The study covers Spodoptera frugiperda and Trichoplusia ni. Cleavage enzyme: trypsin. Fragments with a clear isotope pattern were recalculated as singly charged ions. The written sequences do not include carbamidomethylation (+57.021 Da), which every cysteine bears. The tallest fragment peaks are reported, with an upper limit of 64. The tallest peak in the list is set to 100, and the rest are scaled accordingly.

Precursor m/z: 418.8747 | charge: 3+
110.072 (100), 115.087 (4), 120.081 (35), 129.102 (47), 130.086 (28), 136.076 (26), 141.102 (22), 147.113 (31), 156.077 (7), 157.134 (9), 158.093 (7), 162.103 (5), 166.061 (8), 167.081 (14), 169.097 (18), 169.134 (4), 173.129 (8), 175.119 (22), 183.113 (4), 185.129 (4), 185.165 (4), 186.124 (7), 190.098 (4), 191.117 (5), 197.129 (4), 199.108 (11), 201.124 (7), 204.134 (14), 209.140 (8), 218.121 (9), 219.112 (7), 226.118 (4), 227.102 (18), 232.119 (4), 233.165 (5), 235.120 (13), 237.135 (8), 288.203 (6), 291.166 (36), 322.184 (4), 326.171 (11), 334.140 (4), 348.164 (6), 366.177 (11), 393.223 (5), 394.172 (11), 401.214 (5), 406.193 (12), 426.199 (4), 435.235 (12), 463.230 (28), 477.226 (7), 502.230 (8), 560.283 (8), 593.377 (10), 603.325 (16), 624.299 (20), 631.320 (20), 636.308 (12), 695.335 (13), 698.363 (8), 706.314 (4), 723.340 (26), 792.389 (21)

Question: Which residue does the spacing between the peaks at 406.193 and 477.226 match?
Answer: A residue mass of 71.037, that of alanine (A), matches the observed gap of 71.033.

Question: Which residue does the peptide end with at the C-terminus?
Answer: It is lysine (K).

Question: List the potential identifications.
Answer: PEVHPAFAN[+0.9840]SGK
Probability correct: 99%

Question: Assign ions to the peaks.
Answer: 110.072 [immonium H] | 120.081 [immonium F] | 129.102 [y1-18] | 130.086 [y1-17] | 141.102 [int(PA-28)] | 147.113 [y1] | 169.097 [int(PA)] | 186.124 [y2-18] | 191.117 [int(AF-28)] | 199.108 [a2] | 204.134 [y2] | 209.140 [int(VH-28)] | 219.112 [int(AF)] | 227.102 [b2] | 232.119 [b4(2+)] | 235.120 [int(HP)] | 237.135 [int(VH)] | 291.166 [y3] | 326.171 [b3] | 334.140 [int(FAN[+0.9840])] | 348.164 [int(EVH-18)] | 366.177 [int(EVH)] | 406.193 [y4] | 435.235 [a4] | 463.230 [b4] | 477.226 [y5] | 502.230 [int(PAFAN[+0.9840])] | 560.283 [b5] | 603.325 [a6] | 624.299 [y6] | 631.320 [b6] | 695.335 [y7] | 792.389 [y8]

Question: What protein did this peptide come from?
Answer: Gelsolin-like isoform X1 (LOC118281011, A0A9R0F2N5, Spodoptera frugiperda), residues 2 to 13.

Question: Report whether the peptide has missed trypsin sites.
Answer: Missed sites: 0.